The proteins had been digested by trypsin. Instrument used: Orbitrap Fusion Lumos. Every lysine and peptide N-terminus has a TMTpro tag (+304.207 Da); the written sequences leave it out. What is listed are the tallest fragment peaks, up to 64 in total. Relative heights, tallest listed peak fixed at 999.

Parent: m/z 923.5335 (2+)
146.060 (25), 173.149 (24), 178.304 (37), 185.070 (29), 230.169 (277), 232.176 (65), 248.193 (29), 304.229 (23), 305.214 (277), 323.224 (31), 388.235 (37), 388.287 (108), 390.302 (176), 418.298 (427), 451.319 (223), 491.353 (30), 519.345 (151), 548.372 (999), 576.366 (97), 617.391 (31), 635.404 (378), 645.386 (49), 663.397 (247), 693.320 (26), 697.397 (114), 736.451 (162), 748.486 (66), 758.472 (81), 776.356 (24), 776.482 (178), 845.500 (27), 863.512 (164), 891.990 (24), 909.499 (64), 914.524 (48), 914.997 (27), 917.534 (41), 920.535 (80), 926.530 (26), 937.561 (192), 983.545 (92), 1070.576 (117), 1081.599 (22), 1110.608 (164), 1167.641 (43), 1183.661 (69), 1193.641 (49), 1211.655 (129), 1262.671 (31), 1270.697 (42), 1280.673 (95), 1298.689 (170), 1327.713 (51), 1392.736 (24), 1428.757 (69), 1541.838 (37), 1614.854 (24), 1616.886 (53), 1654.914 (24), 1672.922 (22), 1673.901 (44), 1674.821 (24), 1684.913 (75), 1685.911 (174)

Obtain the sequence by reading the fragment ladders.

The precursor ion (m/z 923.5335, charge 2+) has a neutral mass of 1845.052 Da.

y-ion ladder, read starting at the C-terminus, from H2O plus a proton (19.018):
y1 451.319: +432.301 = K(+304.21)
y2 548.372: +97.053 = P
y3 635.404: +87.032 = S
y4 736.451: +101.047 = T
y5 926.530: +190.079 = W(+3.99)
y6 983.545: +57.015 = G
y7 1070.576: +87.031 = S
y8 1183.661: +113.085 = L/I
y9 1270.697: +87.036 = S
y10 1327.713: +57.016 = G
y11 1428.757: +101.044 = T
Gap from the last y ion to MH+: 417.30 = L/I with the terminal +304.21

Starting from a proton (1.007), the b series reads from the N-terminus:
b1 418.298: +417.291 = L/I with the terminal +304.21
b2 519.345: +101.047 = T
b3 576.366: +57.021 = G
b4 663.397: +87.031 = S
b5 776.482: +113.085 = L/I
b6 863.512: +87.030 = S
b7 920.535: +57.023 = G
b8 1110.608: +190.073 = W(+3.99)
b9 1211.655: +101.047 = T
b10 1298.689: +87.034 = S
How far from the last b ion to MH+ minus water? 529.36 = maybe K(+304.21) + P; order not shown

Matched peptide: LTGSLSGW(kyn)TSPK. Calculated mass: 1845.049 Da. Caveat: nothing in these steps tells L from I.

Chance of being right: 90%
Labelled peaks: 305.214: cleaved tag, 390.302: a1, 418.298: b1, 451.319: y1, 491.353: a2, 519.345: b2, 548.372: y2, 576.366: b3, 617.391: y3-H2O, 635.404: y3, 645.386: b4-H2O, 663.397: b4, 736.451: y4, 748.486: a5, 758.472: b5-H2O, 776.482: b5, 845.500: b6-H2O, 863.512: b6, 909.499: y5-NH3, 914.524: precursor-H2O 2+, 920.535: b7, 926.530: y5, 983.545: y6, 1070.576: y7, 1110.608: b8, 1183.661: y8, 1193.641: b9-H2O, 1211.655: b9, 1270.697: y9, 1280.673: b10-H2O, 1298.689: b10, 1327.713: y10, 1428.757: y11